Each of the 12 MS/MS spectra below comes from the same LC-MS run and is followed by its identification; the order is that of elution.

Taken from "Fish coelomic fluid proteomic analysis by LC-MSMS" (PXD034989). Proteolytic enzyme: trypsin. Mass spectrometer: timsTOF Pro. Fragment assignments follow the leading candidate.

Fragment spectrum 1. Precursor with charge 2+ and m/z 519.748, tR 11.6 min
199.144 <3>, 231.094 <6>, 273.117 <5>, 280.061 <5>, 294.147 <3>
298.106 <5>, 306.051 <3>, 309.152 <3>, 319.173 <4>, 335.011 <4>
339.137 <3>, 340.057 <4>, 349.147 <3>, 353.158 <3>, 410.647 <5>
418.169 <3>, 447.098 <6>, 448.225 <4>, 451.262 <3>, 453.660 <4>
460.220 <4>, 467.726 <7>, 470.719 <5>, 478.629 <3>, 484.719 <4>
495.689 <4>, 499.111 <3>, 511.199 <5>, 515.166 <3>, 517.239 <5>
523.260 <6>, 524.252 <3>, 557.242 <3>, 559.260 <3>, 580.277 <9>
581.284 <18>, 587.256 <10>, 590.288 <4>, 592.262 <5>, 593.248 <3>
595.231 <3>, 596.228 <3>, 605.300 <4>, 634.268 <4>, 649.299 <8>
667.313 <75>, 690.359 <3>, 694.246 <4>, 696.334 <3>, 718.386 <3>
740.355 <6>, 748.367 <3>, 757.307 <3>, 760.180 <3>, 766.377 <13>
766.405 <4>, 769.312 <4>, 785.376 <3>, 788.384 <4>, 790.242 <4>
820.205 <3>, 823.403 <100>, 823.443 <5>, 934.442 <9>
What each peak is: 319.173 (y(3)), 523.260 (y(5)), 580.277 (y(6)), 667.313 (y(7)), 766.377 (y(8)), 823.403 (y(9)), 273.117 (b(3)), 448.225 (y(4)-H2O), 649.299 (y(7)-H2O), 748.367 (y(8)-H2O), 934.442 (y(10)-NH3), 467.726 (y(10)-NH3++), 349.147 (int SGGF)
Peptide: SQGVSGGFSGR 99%

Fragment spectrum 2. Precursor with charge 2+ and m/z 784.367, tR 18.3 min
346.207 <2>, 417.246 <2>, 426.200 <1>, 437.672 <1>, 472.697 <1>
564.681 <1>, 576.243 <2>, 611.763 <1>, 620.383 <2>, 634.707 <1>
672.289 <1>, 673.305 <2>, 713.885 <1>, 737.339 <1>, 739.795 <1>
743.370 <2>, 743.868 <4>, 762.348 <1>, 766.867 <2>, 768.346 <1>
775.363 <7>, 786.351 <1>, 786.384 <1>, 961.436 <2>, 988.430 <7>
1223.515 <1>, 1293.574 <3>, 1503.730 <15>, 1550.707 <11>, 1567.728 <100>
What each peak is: 346.207 (y(3)), 417.246 (y(4)), 988.430 (b(8)), 576.243 (b(9)++), 611.763 (b(10)++), 1293.574 (b(11)), 775.363 (precursor-H2O++), 1567.728 (precursor)
Peptide: HTQM(ox)FNNVYAAQK 90%

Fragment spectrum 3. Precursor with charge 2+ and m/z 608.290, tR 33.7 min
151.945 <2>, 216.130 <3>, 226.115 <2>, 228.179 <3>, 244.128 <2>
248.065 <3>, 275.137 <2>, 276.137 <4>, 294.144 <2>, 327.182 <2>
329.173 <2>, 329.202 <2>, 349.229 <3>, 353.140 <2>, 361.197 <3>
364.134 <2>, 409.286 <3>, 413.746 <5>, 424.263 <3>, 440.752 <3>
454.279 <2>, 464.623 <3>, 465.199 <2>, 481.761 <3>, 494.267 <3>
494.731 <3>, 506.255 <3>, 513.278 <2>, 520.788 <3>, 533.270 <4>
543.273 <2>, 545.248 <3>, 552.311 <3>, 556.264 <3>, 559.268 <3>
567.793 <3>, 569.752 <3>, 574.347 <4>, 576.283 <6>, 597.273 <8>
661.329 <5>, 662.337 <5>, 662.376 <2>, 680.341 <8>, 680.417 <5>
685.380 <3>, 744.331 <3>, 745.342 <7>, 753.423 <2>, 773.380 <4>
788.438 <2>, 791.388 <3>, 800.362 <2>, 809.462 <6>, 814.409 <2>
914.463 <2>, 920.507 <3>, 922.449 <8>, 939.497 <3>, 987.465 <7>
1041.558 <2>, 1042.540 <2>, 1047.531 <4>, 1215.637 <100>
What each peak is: 294.144 (y(2)), 597.273 (y(5)), 744.331 (y(6)), 987.465 (y(8)), 791.388 (b(7)), 922.449 (b(8)), 276.137 (y(2)-H2O), 533.270 (y(5)-CH4SO), 680.341 (y(6)-CH4SO), 773.380 (b(7)-H2O)
Peptide: DLDKFATMM(ox)K 85%

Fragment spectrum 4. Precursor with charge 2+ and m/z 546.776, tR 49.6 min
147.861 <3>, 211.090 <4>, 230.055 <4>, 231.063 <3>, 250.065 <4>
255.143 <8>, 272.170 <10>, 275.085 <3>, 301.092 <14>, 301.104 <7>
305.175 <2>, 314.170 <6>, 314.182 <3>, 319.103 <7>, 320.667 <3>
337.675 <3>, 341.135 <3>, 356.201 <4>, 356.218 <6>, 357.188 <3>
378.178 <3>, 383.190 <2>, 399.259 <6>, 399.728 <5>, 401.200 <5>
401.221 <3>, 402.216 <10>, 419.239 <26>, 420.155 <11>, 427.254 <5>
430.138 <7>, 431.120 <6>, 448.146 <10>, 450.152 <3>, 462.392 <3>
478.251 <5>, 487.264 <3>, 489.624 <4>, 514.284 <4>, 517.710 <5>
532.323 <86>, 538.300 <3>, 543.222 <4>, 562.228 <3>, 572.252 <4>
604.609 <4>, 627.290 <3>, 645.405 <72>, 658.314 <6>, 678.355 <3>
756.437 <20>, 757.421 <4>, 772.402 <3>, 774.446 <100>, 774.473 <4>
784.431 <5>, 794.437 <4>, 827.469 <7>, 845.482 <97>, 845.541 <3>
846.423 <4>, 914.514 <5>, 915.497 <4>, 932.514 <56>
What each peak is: 272.170 (y(2)), 419.239 (y(3)), 532.323 (y(4)), 645.405 (y(5)), 774.446 (y(6)), 845.482 (y(7)), 932.514 (y(8)), 319.103 (b(3)), 448.146 (b(4)), 255.143 (y(2)-NH3), 756.437 (y(6)-H2O), 757.421 (y(6)-NH3), 827.469 (y(7)-H2O), 230.055 (b(2)-H2O), 301.092 (b(3)-H2O), 430.138 (b(4)-H2O), 543.222 (b(5)-H2O), 420.155 (a(4)), 314.170 (int AEI), 356.218 (int EIL), 401.200 (int SAEI), 427.254 (int AEIL)
Peptide: C(cam)SAEILFPR 99%

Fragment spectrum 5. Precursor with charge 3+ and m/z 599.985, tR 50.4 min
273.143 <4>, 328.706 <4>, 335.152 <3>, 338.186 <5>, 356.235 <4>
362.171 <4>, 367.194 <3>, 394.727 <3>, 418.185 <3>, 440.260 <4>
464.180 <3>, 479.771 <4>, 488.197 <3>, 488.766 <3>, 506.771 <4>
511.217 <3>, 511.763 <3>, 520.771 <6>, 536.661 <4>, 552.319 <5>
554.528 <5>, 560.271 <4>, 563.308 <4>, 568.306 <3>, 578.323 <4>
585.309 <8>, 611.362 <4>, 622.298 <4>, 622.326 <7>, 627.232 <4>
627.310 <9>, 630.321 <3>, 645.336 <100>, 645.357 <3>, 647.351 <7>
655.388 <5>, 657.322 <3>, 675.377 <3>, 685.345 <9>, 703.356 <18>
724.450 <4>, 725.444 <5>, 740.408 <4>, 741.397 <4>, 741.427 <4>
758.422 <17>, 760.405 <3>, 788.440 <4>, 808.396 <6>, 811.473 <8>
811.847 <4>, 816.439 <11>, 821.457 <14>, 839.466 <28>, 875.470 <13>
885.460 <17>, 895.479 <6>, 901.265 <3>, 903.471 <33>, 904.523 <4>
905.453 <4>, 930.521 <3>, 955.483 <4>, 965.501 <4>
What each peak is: 645.336 (y(5)), 758.422 (y(6)), 895.479 (y(7)), 273.143 (b(5)++), 703.356 (b(7)), 816.439 (b(8)), 903.471 (b(9)), 520.771 (b(10)++), 740.408 (y(6)-H2O), 741.397 (y(6)-NH3), 685.345 (b(7)-H2O), 885.460 (b(9)-H2O), 511.763 (b(10)-H2O++), 568.306 (b(11)-H2O++), 788.440 (a(8)), 875.470 (a(9))
Peptide: RAM(ox)VAASLSHLPLMER 90%

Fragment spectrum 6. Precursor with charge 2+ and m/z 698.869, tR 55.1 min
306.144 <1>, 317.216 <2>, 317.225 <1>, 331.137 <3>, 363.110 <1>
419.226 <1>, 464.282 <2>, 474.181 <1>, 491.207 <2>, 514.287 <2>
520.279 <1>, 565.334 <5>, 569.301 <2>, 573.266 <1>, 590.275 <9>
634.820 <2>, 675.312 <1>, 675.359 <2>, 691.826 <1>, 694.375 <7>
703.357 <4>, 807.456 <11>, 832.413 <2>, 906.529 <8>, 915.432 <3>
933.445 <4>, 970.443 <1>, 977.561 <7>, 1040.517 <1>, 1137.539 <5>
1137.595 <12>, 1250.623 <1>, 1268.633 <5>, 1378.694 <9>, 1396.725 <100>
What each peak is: 317.216 (y(3)), 464.282 (y(4)), 565.334 (y(5)), 694.375 (y(6)), 807.456 (y(7)), 906.529 (y(8)), 977.561 (y(9)), 1137.595 (y(10)), 569.301 (y(10)++), 1268.633 (y(11)), 634.820 (y(11)++), 491.207 (b(4)), 590.275 (b(5)), 703.357 (b(6)), 832.413 (b(7)), 933.445 (b(8)), 1137.539 (b(10)), 1250.623 (b(11)), 474.181 (b(4)-NH3), 915.432 (b(8)-H2O), 1396.725 (precursor), 306.144 (int TFG), 419.226 (int TFGI)
Peptide: KMC(cam)AVIETFGIK 99%

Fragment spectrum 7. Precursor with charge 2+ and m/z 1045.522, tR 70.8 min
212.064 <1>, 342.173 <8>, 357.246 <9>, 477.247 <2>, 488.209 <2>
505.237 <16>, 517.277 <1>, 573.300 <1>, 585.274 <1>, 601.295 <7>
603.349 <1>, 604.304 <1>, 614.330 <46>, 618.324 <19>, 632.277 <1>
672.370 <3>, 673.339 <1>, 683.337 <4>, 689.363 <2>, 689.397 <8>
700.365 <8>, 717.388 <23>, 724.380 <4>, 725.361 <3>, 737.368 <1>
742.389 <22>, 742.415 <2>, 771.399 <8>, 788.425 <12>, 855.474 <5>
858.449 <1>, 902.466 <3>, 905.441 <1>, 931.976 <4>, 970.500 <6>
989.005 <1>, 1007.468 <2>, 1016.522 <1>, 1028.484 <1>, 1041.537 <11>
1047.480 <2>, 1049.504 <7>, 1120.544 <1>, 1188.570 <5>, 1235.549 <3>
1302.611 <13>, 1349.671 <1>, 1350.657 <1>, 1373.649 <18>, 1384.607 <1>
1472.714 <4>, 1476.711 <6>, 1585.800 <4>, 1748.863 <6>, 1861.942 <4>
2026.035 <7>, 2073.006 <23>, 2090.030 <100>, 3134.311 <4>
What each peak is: 357.246 (y(3)), 517.277 (y(4)), 614.330 (y(5)), 742.389 (y(6)), 855.474 (y(7)), 970.500 (y(8)), 1041.537 (y(9)), 1188.570 (y(10)), 1302.611 (y(11)), 1373.649 (y(12)), 1472.714 (y(13)), 1585.800 (y(14)), 1748.863 (y(15)), 1861.942 (y(16)), 342.173 (b(3)), 505.237 (b(4)), 618.324 (b(5)), 717.388 (b(6)), 788.425 (b(7)), 902.466 (b(8)), 1049.504 (b(9)), 1120.544 (b(10)), 1476.711 (b(13)), 725.361 (y(6)-NH3), 212.064 (b(2)-NH3), 488.209 (b(4)-NH3), 601.295 (b(5)-NH3), 700.365 (b(6)-NH3), 771.399 (b(7)-NH3), 477.247 (a(4)), 689.397 (a(6)), 2090.030 (precursor)
Peptide: NNLYLVANM(ox)ADLQPC(cam)PLK 99%

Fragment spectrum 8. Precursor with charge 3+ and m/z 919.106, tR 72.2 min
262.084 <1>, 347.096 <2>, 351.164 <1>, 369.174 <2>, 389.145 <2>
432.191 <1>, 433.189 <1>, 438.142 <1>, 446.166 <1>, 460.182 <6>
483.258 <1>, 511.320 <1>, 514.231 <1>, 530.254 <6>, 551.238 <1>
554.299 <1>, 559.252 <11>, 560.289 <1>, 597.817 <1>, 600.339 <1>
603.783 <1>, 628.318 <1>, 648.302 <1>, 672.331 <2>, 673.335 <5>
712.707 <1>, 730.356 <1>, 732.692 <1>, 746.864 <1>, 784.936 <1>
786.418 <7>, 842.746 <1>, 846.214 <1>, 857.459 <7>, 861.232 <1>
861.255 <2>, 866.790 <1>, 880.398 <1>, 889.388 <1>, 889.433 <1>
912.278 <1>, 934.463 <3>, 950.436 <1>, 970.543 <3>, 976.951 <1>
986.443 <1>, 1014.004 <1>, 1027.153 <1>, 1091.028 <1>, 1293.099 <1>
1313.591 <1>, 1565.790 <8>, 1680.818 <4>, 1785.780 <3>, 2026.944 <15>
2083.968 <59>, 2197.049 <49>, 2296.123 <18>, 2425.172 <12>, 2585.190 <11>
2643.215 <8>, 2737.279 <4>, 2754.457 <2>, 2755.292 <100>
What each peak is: 600.339 (y(5)), 786.418 (y(6)), 857.459 (y(7)), 970.543 (y(8)), 554.299 (y(9)++), 597.817 (y(10)++), 1565.790 (y(13)), 1680.818 (y(14)), 2026.944 (y(17)), 2083.968 (y(18)), 2197.049 (y(19)), 2296.123 (y(20)), 2425.172 (y(21)), 2585.190 (y(22)), 1293.099 (y(22)++), 460.182 (b(4)), 559.252 (b(5)), 672.331 (b(6)), 889.388 (b(8)), 432.191 (a(4)), 2755.292 (precursor), 389.145 (int C(cam)EV), 446.166 (int GC(cam)EV)
Peptide: IGC(cam)EVIGC(cam)SVDSHFSHLAWINTPR 99%

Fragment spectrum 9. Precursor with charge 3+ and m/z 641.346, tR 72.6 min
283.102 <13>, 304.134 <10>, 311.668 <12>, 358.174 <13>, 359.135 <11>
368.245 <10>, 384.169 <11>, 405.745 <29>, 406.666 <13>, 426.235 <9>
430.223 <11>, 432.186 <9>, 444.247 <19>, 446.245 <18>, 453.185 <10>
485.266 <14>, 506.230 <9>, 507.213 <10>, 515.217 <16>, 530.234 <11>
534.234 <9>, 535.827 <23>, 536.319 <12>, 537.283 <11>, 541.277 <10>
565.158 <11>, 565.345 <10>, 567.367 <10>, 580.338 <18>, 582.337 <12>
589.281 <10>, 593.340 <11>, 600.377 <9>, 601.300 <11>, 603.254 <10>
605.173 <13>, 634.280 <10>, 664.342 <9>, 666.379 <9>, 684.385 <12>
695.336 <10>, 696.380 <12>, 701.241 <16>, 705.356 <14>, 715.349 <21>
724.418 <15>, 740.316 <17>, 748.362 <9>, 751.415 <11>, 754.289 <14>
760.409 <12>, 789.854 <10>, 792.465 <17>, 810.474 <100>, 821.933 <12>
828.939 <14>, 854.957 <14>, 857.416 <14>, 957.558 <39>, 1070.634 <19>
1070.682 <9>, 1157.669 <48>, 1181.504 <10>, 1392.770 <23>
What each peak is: 444.247 (y(4)), 810.474 (y(7)), 405.745 (y(7)++), 957.558 (y(8)), 1070.634 (y(9)), 535.827 (y(9)++), 1157.669 (y(10)), 696.380 (y(12)++), 760.409 (y(13)++), 426.235 (y(4)-H2O), 582.337 (y(5)-H2O), 792.465 (y(7)-H2O), 751.415 (y(13)-H2O++), 748.362 (b(7)-NH3), 593.340 (int PLRPE)
Peptide: TISTQSFSIFPLRPEAK 90%

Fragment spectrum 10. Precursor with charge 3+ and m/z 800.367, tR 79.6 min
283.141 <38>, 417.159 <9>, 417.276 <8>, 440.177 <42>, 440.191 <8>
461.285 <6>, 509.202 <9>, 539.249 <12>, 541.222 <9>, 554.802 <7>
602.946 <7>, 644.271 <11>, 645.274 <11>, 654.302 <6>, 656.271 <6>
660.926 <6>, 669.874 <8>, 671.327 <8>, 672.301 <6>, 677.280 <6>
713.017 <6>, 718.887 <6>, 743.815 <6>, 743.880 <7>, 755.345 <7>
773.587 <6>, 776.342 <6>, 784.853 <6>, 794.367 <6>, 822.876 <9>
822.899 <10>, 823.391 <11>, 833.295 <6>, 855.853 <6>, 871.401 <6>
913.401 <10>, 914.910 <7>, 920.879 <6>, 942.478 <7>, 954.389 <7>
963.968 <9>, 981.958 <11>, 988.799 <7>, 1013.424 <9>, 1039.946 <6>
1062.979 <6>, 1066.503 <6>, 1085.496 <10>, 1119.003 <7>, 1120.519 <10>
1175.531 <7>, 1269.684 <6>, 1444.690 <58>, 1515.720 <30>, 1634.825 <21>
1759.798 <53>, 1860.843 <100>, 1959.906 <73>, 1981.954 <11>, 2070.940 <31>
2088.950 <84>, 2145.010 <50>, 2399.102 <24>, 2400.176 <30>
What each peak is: 672.301 (y(6)), 1085.496 (y(9)), 1444.690 (y(12)), 1515.720 (y(13)), 1759.798 (y(15)), 1860.843 (y(16)), 1959.906 (y(17)), 2088.950 (y(18)), 440.177 (b(3)), 539.249 (b(4)), 871.401 (y(15)-H2O++), 2070.940 (y(18)-H2O), 283.141 (a(2)), 794.367 (precursor-H2O+++), 417.159 (int TDEA)
Peptide: YFEVTDEAPYVHYLSMYGSK 90%

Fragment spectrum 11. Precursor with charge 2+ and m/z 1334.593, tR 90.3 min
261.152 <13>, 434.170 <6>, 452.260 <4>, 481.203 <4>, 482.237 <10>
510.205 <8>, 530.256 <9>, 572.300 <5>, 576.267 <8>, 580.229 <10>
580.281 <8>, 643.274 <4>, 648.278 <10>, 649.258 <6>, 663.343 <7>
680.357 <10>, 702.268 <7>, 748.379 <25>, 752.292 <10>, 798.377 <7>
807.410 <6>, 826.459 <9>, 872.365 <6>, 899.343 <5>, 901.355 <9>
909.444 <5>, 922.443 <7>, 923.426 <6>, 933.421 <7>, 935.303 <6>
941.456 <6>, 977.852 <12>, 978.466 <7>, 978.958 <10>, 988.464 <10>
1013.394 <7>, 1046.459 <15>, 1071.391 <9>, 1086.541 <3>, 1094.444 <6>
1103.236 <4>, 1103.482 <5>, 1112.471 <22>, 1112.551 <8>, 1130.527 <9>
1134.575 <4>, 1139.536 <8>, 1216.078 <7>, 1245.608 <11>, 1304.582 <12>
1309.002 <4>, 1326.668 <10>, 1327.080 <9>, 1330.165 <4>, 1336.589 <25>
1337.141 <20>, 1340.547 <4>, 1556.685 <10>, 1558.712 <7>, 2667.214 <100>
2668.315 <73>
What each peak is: 261.152 (y(2)), 748.379 (y(7)), 978.466 (y(9)), 1556.685 (y(14)), 580.229 (b(5)), 752.292 (b(7)), 899.343 (b(8)), 1013.394 (b(9)), 1112.471 (b(10)), 572.300 (y(5)-H2O), 978.958 (y(18)-NH3++), 1094.444 (b(10)-H2O)
Peptide: (pyro)-QSYFADGFNVDFSQTTESADTINK 90%

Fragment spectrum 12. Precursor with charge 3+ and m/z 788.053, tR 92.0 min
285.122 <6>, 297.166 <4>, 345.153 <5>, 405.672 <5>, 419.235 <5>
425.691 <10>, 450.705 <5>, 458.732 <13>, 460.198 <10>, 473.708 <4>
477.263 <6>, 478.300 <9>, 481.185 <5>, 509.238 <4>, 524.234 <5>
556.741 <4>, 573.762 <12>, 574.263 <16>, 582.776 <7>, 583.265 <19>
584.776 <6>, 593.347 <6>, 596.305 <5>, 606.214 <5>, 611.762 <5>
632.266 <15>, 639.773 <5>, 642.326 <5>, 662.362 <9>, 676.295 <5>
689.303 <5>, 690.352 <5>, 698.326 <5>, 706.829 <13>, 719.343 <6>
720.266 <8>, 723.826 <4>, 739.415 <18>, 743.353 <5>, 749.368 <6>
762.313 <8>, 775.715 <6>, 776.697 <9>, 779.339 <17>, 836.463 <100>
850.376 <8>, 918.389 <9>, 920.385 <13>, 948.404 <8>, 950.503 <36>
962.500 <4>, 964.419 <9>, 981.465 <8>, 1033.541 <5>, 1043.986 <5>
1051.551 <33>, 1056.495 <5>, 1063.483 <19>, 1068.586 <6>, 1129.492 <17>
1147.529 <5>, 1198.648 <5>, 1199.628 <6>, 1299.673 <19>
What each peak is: 478.300 (y(4)), 739.415 (y(6)), 836.463 (y(7)), 950.503 (y(8)), 1051.551 (y(9)), 1299.673 (y(11)), 632.266 (b(5)), 779.339 (b(6)), 850.376 (b(7)), 964.419 (b(8)), 1063.483 (b(9)), 1033.541 (y(9)-H2O), 762.313 (b(6)-NH3)
Peptide: VQQEM(ox)FANVTFTNPFNFALK 99%